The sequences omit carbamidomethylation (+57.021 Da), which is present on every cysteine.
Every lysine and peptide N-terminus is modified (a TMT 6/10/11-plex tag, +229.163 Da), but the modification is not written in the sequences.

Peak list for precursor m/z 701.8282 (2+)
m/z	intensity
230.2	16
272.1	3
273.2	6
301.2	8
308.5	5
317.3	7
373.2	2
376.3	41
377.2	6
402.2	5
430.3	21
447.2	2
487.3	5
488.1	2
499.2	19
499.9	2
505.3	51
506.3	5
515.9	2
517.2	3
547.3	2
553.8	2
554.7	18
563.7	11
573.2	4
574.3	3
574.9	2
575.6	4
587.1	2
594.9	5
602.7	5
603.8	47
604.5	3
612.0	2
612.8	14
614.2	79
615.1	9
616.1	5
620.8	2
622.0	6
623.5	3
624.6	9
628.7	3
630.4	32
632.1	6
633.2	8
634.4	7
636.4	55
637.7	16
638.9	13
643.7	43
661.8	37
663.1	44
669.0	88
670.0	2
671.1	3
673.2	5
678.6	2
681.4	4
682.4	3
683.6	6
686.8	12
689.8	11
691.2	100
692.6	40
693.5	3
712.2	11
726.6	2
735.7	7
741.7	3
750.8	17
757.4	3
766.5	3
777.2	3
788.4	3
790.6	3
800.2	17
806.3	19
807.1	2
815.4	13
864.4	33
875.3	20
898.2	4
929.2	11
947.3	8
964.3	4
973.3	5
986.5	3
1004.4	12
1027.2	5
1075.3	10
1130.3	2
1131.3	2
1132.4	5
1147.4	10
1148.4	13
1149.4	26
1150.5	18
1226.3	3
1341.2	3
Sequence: AES[Phospho]DGEEK
Posterior probability: 99%
Alternatives: none close
Mods: phosphorylation on S3
Chemical formula: C49[13C]8H94N11[15N]2O25P
Calculated mass: 1401.6431 Da
Precursor mass error: -0.9 ppm
Explained intensity: 34%
Bond coverage: 6 of 7
Taxon: Homo sapiens
Observed mass: 1401.642 Da
Labelled peaks:
273.2 a1
301.2 b1
376.3 y1
377.2 y1+i
430.3 b2
499.2 b3-H3PO4
505.3 y2
506.3 y2+i
614.2 b4-H3PO4
615.1 b4-H3PO4+i
691.2 y4
692.6 prec-H2O(2+)
712.2 b4
788.4 y5-H2O
806.3 y5
898.2 b6
973.3 y6
1004.4 y7-H3PO4

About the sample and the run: This sample is of Homo sapiens origin. The digest was prepared with trypsin. The instrument in this experiment was Orbitrap Fusion Lumos; ions were fragmented by CID. Fragment m/z values are accurate only to about 0.5.